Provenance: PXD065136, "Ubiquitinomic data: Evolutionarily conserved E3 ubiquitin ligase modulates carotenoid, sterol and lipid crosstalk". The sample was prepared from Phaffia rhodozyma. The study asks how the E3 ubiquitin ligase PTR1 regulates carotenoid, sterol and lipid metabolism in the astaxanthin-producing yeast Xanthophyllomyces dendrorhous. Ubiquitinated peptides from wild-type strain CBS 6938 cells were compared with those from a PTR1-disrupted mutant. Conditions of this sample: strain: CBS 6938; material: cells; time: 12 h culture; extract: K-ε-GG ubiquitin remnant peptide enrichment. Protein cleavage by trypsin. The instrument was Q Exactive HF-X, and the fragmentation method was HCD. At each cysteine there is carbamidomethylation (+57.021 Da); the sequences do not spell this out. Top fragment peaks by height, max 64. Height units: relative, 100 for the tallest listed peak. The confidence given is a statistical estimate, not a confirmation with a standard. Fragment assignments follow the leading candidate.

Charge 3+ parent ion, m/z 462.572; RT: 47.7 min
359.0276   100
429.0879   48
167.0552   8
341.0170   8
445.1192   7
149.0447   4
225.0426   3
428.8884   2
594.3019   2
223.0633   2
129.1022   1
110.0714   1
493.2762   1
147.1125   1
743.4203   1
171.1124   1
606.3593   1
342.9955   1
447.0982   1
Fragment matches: [(110.0714, "Imm-H"), (129.1022, "y1-H2O"), (147.1125, "y1"), (171.1124, "a2"), (428.8884, "y12^3+"), (493.2762, "y5"), (594.3019, "y11^2+"), (606.3593, "y6"), (743.4203, "y7")]
Peptide candidates:
1. TPACNVHLFGAAK: 90%
Molecular formula: C61H96N18O17S
Theoretical neutral mass: 1384.6922 Da
Cleavages seen: 6 of 12
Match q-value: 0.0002
Protein match: U4 u6 small nuclear ribonucleoprotein prp31 (A0A0F7SH78)
Measured neutral mass: 1384.694 Da